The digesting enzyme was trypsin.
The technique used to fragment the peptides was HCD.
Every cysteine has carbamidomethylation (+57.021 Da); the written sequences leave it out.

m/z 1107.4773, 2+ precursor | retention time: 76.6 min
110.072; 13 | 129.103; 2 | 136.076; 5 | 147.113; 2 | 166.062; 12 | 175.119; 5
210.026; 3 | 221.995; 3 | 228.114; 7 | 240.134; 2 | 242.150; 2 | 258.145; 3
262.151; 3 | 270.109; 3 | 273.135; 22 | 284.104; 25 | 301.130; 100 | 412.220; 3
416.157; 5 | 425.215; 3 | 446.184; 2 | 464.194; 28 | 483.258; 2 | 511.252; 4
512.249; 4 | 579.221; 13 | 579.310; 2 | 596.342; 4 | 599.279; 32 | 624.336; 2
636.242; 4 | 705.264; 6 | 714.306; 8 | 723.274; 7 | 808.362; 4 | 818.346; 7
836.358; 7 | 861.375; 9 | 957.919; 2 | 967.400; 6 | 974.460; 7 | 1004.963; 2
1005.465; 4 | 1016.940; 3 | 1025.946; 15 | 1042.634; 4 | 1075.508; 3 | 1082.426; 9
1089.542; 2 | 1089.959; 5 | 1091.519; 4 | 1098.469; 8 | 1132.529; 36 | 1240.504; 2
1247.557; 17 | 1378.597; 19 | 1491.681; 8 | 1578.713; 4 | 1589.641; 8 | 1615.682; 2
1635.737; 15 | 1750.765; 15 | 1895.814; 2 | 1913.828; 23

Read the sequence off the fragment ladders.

At charge 2+, a precursor m/z of 1107.4773 gives a neutral mass of 2212.940 Da.

y series from the C-terminal end, starting value H2O + H+ (19.018):
y1 175.119: +156.101 = R
y2 262.151: +87.032 = S
y3 425.215: +163.064 = Y
y4 512.249: +87.034 = S
y5 599.279: +87.030 = S
y6 714.306: +115.027 = D
y7 861.375: +147.069 = F
y8 974.460: +113.085 = L/I
y9 1075.508: +101.048 = T
y10 1132.529: +57.021 = G
y11 1247.557: +115.028 = D
y12 1378.597: +131.040 = M
y13 1491.681: +113.084 = L/I
y14 1578.713: +87.032 = S
y15 1635.737: +57.024 = G
y16 1750.765: +115.028 = possibly D
y17 1913.828: +163.063 = Y
From: last y ion; to: whole peptide (MH+); difference: 300.12 = a gap, perhaps H + Y, or N + W

For the b series, read from the N-terminus and start from a proton (1.007):
b2 301.130: +300.123 = a gap, perhaps H + Y, or N + W
b3 464.194: +163.064 = Y
b4 579.221: +115.027 = possibly D
b5 636.242: +57.021 = G
b6 723.274: +87.032 = S
b7 836.358: +113.084 = L/I
b8 967.400: +131.042 = M
b9 1082.426: +115.026 = D
b11 1240.504: +158.078 = a gap, perhaps A + S, or G + T
b(n) 1615.682: +375.178 = an unread stretch

So far the sequence reads (300.123 Da)Y(115.027 Da)GSLMDGTLFDSSYSR, with masses in place of the unread parts. Leu and Ile weigh the same, so both are written L.

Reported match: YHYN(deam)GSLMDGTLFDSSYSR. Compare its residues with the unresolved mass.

YH weighs 300.122, for the gap of 300.123.
N(deam) weighs 115.027, for the gap of 115.027.
The whole peptide comes to 2212.937 Da, against 2212.940 measured.

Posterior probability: 0.99
Peaks accounted for:
mz,ion
110.072,imm(H)
136.076,imm(Y)
175.119,y1
240.134,int(GSL-18)
258.145,int(GSL)
262.151,y2
273.135,a2
301.130,b2
416.157,int(HYN(deam))
425.215,y3
446.184,b3-18
464.194,b3
512.249,y4
579.221,b4
599.279,y5
636.242,b5
705.264,b6-18
714.306,y6
723.274,b6
808.362,a7
818.346,b7-18
836.358,b7
861.375,y7
967.400,b8
974.460,y8
1016.940,y18-18(2+)
1025.946,y18(2+)
1075.508,y9
1082.426,b9
1098.469,precursor-18(2+)
1132.529,y10
1240.504,b11
1247.557,y11
1378.597,y12
1491.681,y13
1578.713,y14
1615.682,b14
1635.737,y15
1750.765,y16
1895.814,y17-18
1913.828,y17
Probable co-eluting peptide: GPDGLALPNNYCDFCLGDSK, 2+, precursor 1106.99. Ions: y1 147.113, b3 270.109, b6 511.252, b7 624.336, y13 1589.641